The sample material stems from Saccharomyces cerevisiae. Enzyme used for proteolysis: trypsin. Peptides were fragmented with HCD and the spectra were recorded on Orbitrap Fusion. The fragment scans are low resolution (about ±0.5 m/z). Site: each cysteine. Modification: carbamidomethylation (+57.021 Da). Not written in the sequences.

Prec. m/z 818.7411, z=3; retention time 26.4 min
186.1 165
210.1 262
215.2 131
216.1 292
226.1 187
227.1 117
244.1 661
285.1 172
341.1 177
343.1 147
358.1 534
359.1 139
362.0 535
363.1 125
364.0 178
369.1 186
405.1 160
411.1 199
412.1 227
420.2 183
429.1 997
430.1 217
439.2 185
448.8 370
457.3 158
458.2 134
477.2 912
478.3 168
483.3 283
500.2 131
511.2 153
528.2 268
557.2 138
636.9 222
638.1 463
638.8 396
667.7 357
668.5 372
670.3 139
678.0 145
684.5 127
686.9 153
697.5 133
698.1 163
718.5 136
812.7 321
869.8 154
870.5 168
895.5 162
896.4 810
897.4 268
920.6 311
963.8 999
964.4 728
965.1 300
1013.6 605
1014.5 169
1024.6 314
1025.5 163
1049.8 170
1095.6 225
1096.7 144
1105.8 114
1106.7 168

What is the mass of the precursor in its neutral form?
2453.201 Da = 3 × (m/z − 1.00728).

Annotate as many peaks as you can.
y4 = 477.2, y6 +GK(+8.01) = 670.3, y8 +PE = 896.4, y8^2 = 448.8, y10 +GA = 1024.6, y11 +A = 1095.6, y14^2 +PAA = 667.7, y15^2 +T = 718.5, y18^2 +DTS = 869.8, y19^2 +T = 920.6, y20^2 +S = 963.8, y21^2 +V = 1013.6, b2 +NE = 244.1, b3 +N = 358.1, b4 +A = 429.1, b5 +V = 528.2, b2-H2O = 226.1, b4-H2O = 411.1, b4-NH3 = 412.1, a2 = 216.1, a5 = 500.2, b3 M+1 = 359.1, b4 M+1 = 430.1, y4 M+1 = 478.3, y8 M+1 = 897.4, y10 M+1 = 1025.5, y11 M+1 = 1096.7

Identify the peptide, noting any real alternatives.
NENAVSTDTSTPAAAGAPEGK(+8.01)PPQK(+8.01)
P(correct): 0.99

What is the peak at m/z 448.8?
The peak at m/z 448.8 is y8^2: the last 8 residues (PEGKPPQK), charge 2+.

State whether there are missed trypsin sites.
None present.

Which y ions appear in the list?
y4, y6, y8, y10, y11, y14, y15, y18, y19, y20 and y21.

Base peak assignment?
It is y20^2 at m/z 963.8: the last 20 residues (STDTSTPAAAGAPEGKPPQK), charge 2+.